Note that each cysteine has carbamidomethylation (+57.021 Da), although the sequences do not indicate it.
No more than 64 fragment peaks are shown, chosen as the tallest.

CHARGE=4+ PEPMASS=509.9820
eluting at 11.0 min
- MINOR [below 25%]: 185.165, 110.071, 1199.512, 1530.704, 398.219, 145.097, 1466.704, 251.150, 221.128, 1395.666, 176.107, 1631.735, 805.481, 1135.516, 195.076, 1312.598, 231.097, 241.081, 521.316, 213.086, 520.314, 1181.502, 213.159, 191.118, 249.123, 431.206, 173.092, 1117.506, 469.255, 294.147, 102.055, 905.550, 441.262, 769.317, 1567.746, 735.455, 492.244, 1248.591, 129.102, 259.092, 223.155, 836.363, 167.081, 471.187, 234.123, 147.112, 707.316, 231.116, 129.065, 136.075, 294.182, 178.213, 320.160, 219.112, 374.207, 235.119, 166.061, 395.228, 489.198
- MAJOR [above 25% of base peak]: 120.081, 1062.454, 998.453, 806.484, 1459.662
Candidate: EEFTAFLHPEEFEHM[Oxidation]K (confidence 0.99)
Modified residues: oxidation on M15; Formula: C93H129N21O29S; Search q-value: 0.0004; Order not shown by the fragments: P9-E10, F12-E13
What each peak is: imm. F at 120.081, y8 at 1062.454, y8-CH4SO at 998.453, y11 at 1459.662, imm. H at 110.071, y9 at 1199.512, y12 at 1530.704, int FLH at 398.219, int TA-CO at 145.097, y12-CH4SO at 1466.704, int LH at 251.150, int FT-CO at 221.128, y11-CH4SO at 1395.666, y13 at 1631.735, y9-CH4SO at 1135.516, y10 at 1312.598, a2 at 231.097, b2-H2O at 241.081, y9-H2O at 1181.502, int AF-CO at 191.118, int FT at 249.123, y3 at 431.206, int TA at 173.092, int AFLH at 469.255, y2 at 294.147, a1 at 102.055, int PEEFEH at 769.317, y13-CH4SO at 1567.746, y10-CH4SO at 1248.591, y1-H2O at 129.102, b2 at 259.092, int LH-CO at 223.155, y6 at 836.363, y1 at 147.112, y5 at 707.316, int FTA at 320.160, int AF at 219.112, int HP at 235.119, b4-H2O at 489.198

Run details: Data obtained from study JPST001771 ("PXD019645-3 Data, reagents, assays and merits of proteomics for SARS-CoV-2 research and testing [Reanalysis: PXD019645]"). Sample details: material: cells. The protease used was trypsin. Acquisition was done on Orbitrap Fusion Lumos.